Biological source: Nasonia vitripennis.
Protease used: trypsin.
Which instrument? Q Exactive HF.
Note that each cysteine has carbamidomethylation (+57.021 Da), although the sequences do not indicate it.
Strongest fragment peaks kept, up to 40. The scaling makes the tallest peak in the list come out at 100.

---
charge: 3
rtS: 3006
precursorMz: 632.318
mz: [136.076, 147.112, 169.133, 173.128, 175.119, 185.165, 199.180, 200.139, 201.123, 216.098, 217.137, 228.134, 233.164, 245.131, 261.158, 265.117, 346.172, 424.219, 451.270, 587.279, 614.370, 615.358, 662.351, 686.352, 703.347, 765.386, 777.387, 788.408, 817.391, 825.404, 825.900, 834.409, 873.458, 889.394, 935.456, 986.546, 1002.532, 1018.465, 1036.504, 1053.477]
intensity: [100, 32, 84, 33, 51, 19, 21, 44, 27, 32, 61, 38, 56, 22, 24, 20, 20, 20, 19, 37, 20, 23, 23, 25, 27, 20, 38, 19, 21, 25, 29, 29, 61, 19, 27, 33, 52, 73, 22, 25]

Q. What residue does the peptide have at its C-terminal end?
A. R (arginine).

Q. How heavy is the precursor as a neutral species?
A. First m/z − 1.00728, then × 3: 1893.932 Da.

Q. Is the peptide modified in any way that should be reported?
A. None.

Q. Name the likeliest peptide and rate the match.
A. GGLNTEEAHLGIHDLYR - almost certain, 99%

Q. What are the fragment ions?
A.
- 136.076: imm(Y)
- 873.458: y7
- 175.119: y1
- 200.139: a3
- 777.387: y13^2
- 228.134: b3
- 986.546: y8
- 825.900: y14-NH3^2
- 834.409: y14^2
- 703.347: y5
- 825.404: y14-H2O^2
- 662.351: y11^2
- 451.270: y3

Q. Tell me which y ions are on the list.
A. y1, y3, y5, y7, y8, y11, y13 and y14.

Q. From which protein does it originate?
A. C-type lectin domain-containing protein (A0A7M7Q8U1), residues 253 to 269.

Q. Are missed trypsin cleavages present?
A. None.